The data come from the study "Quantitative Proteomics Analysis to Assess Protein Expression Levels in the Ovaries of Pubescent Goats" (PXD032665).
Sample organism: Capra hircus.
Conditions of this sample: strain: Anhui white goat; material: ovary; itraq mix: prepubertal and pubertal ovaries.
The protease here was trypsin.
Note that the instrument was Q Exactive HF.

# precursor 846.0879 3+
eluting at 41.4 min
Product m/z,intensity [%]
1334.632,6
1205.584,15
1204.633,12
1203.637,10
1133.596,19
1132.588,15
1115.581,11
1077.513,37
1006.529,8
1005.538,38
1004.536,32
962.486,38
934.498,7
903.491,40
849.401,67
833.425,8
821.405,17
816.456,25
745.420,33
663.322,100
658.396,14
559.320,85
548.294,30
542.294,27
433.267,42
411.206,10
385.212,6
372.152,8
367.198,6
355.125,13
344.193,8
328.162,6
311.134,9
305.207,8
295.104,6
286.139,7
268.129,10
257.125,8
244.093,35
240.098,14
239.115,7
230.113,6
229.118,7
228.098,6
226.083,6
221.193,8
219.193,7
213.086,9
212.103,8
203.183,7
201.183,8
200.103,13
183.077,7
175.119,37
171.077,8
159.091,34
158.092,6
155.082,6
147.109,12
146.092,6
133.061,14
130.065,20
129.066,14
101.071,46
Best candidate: [+304.2054]-QDDWLDQQAQTSASVPTSVR, probability 0.99
Calculated mass: 2535.2508 Da
Precursor mass error: -3.5 ppm
Intensity explained: 80%
Bond coverage: 16 of 19
Ions assigned:
101.071  imm(Q)
158.092  y(1)-NH3
159.091  imm(W)
175.119  y(1)
200.103  QA internal
212.103  QT-H2O internal
229.118  LD internal
230.113  QT internal
244.093  DQ internal
257.125  QQ internal
268.129  PTS-H2O internal
286.139  PTS internal
328.162  QQA internal
344.193  y(3)-NH3
372.152  DQQ internal
433.267  b(1)
542.294  y(5)-NH3
548.294  b(2)
559.320  y(5)
658.396  y(6)
663.322  b(3)
745.420  y(7)
816.456  y(8)
821.405  a(4)
849.401  b(4)
903.491  y(9)
934.498  a(5)
962.486  b(5)
1004.536  y(10)
1005.538  y(10)+i
1077.513  b(6)
1115.581  y(11)-NH3
1132.588  y(11)
1133.596  y(11)+i
1203.637  y(12)
1204.633  y(12)+i
1205.584  b(7)